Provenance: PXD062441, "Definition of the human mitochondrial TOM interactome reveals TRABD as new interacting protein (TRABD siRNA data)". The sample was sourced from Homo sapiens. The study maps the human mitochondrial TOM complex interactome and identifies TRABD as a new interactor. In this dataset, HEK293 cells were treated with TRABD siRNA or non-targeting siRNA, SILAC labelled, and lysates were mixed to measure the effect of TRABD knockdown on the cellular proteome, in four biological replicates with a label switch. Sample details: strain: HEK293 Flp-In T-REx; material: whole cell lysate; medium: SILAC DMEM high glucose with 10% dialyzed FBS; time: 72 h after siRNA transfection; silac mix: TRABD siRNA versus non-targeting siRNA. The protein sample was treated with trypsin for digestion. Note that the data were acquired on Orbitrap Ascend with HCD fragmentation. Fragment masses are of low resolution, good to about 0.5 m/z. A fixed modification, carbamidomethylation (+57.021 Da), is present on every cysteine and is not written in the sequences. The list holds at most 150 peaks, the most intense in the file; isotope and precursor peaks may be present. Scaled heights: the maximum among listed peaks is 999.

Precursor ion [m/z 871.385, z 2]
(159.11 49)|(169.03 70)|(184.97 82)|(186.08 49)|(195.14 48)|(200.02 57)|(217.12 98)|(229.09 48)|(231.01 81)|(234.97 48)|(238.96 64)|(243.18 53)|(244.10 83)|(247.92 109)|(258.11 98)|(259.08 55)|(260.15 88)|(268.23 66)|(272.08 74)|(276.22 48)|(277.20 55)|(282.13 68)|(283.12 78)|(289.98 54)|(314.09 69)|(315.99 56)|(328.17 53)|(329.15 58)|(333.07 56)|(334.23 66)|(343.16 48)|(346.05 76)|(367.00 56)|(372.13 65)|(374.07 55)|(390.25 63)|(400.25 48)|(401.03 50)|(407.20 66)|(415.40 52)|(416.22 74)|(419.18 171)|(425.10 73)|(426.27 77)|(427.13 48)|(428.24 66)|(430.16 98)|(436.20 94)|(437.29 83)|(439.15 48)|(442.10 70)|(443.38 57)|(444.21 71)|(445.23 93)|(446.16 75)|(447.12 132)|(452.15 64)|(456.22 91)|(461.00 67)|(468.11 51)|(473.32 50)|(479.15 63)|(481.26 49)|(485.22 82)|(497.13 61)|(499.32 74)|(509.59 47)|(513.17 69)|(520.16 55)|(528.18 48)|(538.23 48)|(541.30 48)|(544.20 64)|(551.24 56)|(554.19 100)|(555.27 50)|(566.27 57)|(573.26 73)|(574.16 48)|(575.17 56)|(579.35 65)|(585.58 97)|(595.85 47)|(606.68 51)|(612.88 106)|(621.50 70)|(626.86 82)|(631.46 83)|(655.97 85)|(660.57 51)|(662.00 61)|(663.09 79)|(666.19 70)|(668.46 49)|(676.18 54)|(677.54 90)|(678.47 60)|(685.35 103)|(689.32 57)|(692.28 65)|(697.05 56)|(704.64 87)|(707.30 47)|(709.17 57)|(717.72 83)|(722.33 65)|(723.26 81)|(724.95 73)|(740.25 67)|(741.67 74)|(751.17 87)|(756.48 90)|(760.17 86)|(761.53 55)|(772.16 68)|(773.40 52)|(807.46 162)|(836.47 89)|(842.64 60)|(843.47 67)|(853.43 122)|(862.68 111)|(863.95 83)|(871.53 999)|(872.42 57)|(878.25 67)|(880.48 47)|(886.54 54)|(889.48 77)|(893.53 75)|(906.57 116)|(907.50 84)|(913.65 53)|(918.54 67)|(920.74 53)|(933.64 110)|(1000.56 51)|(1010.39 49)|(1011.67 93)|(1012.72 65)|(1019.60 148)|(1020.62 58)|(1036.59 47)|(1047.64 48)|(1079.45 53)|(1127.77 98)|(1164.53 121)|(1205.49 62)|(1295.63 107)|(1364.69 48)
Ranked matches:
- SCQAMFQQINDSFR(+10.01) | 25%
Assignments:
419.18 → y3+
889.48 → y7+
1164.53 → y9+
1295.63 → y10+
447.12 → b4+
707.30 → b6-H2O+
862.68 → precursor-H2O++